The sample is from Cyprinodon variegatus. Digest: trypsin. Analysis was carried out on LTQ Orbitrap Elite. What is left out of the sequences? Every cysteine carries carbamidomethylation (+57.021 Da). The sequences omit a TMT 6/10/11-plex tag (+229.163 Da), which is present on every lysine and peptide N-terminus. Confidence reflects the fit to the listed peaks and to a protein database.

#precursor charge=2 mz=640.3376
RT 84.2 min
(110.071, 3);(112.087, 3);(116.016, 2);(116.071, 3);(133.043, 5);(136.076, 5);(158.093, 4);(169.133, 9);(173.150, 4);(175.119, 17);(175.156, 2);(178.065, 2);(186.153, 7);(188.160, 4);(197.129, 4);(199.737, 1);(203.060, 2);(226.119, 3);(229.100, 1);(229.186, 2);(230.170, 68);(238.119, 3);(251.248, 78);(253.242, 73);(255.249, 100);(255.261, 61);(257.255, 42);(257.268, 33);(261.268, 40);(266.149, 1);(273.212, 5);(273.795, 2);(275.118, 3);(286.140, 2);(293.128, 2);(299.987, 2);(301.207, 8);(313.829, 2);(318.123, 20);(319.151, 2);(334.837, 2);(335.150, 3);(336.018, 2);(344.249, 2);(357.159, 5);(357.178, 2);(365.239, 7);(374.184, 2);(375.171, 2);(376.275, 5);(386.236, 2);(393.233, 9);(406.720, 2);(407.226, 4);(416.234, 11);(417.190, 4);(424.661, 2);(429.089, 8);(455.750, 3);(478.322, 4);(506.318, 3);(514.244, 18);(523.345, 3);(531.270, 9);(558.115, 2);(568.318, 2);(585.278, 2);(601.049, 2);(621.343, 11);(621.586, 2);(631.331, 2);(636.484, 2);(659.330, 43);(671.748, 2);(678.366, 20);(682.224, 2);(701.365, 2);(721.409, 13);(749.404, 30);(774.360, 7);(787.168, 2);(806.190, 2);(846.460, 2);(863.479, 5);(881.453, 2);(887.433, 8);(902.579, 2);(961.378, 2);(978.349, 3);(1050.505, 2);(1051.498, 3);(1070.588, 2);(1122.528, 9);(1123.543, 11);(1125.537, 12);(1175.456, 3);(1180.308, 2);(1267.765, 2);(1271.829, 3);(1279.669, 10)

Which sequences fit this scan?
YLDGAPVCR
Probability: 99%
Other candidates: none found

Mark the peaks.
imm. R-NH3 112.087, imm. C(cam) 133.043, imm. Y 136.076, y1-NH3 158.093, y1 175.119, int. GAP 226.119, intact tag 230.170, int. LDG 286.140, y2-NH3 318.123, y2 335.150, int. PVC 357.159, int. LDGA 357.178, a1 365.239, b1 393.233, y3-NH3 417.190, a2 478.322, b2 506.318, y4-NH3 514.244, y4 531.270, y5-NH3 585.278, b3 621.343, precursor-H2O^2 631.331, y6 659.330, b4 678.366, a5 721.409, b5 749.404, y7 774.360, b6 846.460, y8 887.433, precursor 1279.669

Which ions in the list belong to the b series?
b1, b2, b3, b4, b5 and b6.

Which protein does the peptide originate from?
Vitamin K-dependent gamma-carboxylase (A0A3Q2DWF2), residues 96 to 104.

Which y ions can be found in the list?
y1, y2, y4, y6, y7 and y8.